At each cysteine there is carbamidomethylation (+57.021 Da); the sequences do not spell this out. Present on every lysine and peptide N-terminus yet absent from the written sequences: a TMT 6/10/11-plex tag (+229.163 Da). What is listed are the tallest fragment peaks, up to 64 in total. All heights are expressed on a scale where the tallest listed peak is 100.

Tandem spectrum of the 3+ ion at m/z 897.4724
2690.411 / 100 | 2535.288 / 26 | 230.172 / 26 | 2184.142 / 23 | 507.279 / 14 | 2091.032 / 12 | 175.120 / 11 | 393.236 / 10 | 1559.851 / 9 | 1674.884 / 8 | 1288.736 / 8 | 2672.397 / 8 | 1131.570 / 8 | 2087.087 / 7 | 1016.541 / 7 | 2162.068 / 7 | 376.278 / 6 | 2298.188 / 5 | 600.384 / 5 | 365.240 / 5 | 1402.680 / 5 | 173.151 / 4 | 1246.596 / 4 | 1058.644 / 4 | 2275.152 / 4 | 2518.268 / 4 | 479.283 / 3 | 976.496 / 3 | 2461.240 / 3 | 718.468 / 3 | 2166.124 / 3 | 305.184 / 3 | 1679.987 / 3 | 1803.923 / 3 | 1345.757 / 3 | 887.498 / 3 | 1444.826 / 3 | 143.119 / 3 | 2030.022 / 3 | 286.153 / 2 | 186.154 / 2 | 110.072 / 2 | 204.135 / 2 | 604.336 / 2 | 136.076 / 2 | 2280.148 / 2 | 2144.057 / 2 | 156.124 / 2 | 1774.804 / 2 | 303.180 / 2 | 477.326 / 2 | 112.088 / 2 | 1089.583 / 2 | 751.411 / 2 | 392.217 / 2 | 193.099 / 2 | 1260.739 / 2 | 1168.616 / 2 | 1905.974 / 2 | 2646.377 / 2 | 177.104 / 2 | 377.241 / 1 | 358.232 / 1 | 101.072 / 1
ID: YNPPKTEGVDDETGEALIQR
Reliability: very high
Lower-ranked matches: none close
Mods: only the fixed ones | Precursor error: -0.4 ppm | Matched intensity: 76% | Bond coverage: 15 of 19 | Protein: Adenylate kinase (adk, Q0KE20) | Stretches of unproven order: P4-K5, T6-E7, T13-E15
Fragment matches:
2690.411 / 100 = precursor | 2535.288 / 26 = none | 230.172 / 26 = intact tag | 2184.142 / 23 = y18 | 507.279 / 14 = b2 | 2091.032 / 12 = b15 | 175.120 / 11 = y1 | 393.236 / 10 = b1 | 1559.851 / 9 = b10 | 1674.884 / 8 = b11 | 1288.736 / 8 = b7 | 2672.397 / 8 = none | 1131.570 / 8 = y10 | 2087.087 / 7 = y17 | 1016.541 / 7 = y9 | 2162.068 / 7 = b16 | 376.278 / 6 = none | 2298.188 / 5 = y19 | 600.384 / 5 = y5 | 365.240 / 5 = a1 | 1402.680 / 5 = y13 | 173.151 / 4 = none | 1246.596 / 4 = y11 | 1058.644 / 4 = b5 | 2275.152 / 4 = b17 | 2518.268 / 4 = none | 479.283 / 3 = a2 | 976.496 / 3 = none | 2461.240 / 3 = none | 718.468 / 3 = none | 2166.124 / 3 = y18-H2O | 305.184 / 3 = none | 1679.987 / 3 = none | 1803.923 / 3 = b12 | 1345.757 / 3 = b8 | 887.498 / 3 = y8 | 1444.826 / 3 = b9 | 143.119 / 3 = none | 2030.022 / 3 = none | 286.153 / 2 = y2-NH3 | 186.154 / 2 = none | 110.072 / 2 = none | 204.135 / 2 = none | 604.336 / 2 = b3 | 136.076 / 2 = Imm-Y | 2280.148 / 2 = none | 2144.057 / 2 = b16-H2O | 156.124 / 2 = none | 1774.804 / 2 = none | 303.180 / 2 = y2 | 477.326 / 2 = none | 112.088 / 2 = Imm-R-NH3 | 1089.583 / 2 = none | 751.411 / 2 = none | 392.217 / 2 = none | 193.099 / 2 = none | 1260.739 / 2 = a7 | 1168.616 / 2 = none | 1905.974 / 2 = none | 2646.377 / 2 = none | 177.104 / 2 = none | 377.241 / 1 = none | 358.232 / 1 = none | 101.072 / 1 = Imm-Q

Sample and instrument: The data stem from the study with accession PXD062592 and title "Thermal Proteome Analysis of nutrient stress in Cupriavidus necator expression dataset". The biological material was derived from Cupriavidus necator H16. Sample conditions: strain: H16; material: cells. Digestion: trypsin. Mass spectrometer: Q Exactive. Fragment m/z values are singly charged equivalents where a charge could be assigned, and as recorded otherwise.